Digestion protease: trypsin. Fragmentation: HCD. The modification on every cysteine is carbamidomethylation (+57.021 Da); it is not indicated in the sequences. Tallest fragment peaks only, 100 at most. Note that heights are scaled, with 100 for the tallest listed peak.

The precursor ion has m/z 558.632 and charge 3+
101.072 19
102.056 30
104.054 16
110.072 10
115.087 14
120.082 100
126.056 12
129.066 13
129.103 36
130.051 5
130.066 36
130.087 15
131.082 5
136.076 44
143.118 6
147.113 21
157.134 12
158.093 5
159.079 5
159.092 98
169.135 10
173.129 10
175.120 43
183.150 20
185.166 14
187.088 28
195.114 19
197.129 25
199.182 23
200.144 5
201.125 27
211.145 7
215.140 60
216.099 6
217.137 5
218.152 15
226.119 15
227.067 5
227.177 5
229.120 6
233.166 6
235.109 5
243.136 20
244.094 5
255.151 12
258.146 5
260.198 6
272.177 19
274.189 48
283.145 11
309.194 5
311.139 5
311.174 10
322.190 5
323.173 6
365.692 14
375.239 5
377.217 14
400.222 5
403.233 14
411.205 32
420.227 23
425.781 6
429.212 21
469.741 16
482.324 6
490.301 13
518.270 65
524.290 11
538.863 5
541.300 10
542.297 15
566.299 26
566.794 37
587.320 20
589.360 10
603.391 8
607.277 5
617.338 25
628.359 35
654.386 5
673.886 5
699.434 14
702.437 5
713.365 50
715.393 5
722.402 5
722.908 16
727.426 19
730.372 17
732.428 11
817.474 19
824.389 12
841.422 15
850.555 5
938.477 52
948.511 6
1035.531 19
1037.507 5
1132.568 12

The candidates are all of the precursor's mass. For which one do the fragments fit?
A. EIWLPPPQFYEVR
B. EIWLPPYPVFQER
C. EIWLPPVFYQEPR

Candidate A: EIWLPPPQFYEVR.

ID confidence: very strong
Peak assignments:
| m/z | ion |
|---|---|
| 175.120 | y1+ +R |
| 274.189 | y2+ +V |
| 403.233 | y3+ +E |
| 566.299 | y4+ +Y |
| 713.365 | y5+ +F |
| 841.422 | y6+ +Q |
| 938.477 | y7+ +P |
| 469.741 | y7++ |
| 1035.531 | y8+ +P |
| 518.270 | y8++ |
| 1132.568 | y9+ +P |
| 566.794 | y9++ |
| 243.136 | b2+ +EI |
| 429.212 | b3+ +W |
| 542.297 | b4+ +L |
| 158.093 | y1-NH3+ |
| 824.389 | y6-NH3+ |
| 411.205 | b3-H2O+ |
| 524.290 | b4-H2O+ |
| 102.056 | a1+ |
| 215.140 | a2+ |
| 183.150 | internal LP-CO |
| 195.114 | internal PP |
| 201.125 | internal EV-CO |
| 211.145 | internal LP |
| 226.119 | internal PQ |
| 229.120 | internal EV |
| 283.145 | internal FY-CO |
| 311.139 | internal FY |
| 323.173 | internal PPQ |
| 420.227 | internal PPPQ |
| 101.072 | imm(Q) |
| 120.082 | imm(F) |
| 136.076 | imm(Y) |
| 159.092 | imm(W) |